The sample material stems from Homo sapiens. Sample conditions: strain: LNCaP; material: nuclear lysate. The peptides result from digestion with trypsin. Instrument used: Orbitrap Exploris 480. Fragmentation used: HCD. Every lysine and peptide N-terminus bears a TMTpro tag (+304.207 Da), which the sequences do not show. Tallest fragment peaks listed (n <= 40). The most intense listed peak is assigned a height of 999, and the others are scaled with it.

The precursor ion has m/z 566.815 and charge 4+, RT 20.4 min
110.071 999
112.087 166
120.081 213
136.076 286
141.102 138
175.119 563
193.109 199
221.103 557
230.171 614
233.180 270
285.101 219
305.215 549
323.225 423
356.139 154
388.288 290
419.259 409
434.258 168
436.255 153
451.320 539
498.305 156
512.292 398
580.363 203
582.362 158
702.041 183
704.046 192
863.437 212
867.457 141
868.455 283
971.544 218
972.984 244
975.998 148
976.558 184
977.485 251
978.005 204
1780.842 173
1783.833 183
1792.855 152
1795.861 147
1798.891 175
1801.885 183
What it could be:
#1 EKEMN[Deamidated]GETREK: highly likely, 85%
#2 EKEMNGETREK as its M+1 isotope: less likely, 15%
A deamidated peptide is hard to tell from a heavier isotope of the unmodified one.
Modifications: deamidation on N5 | Theoretical neutral mass: 2263.2300 Da | From protein: Nucleolar RNA helicase 2 (DDX21, Q9NR30) | Protein positions: 136-146 | Organism: Homo sapiens | Residues whose order the peaks leave open: K2-E3, M4-N5, G6-E7, T8-R9
Peak identities for the leading candidate: y(1) +K 451.320 | y(2) +E 580.363 | y(4)^2 +TR 419.259 | y(6)^2 +GE 512.292 | b(1) +E 434.258 | b(3)^2 +KE 498.305 | immonium R-NH3 112.087 | tag ion 305.215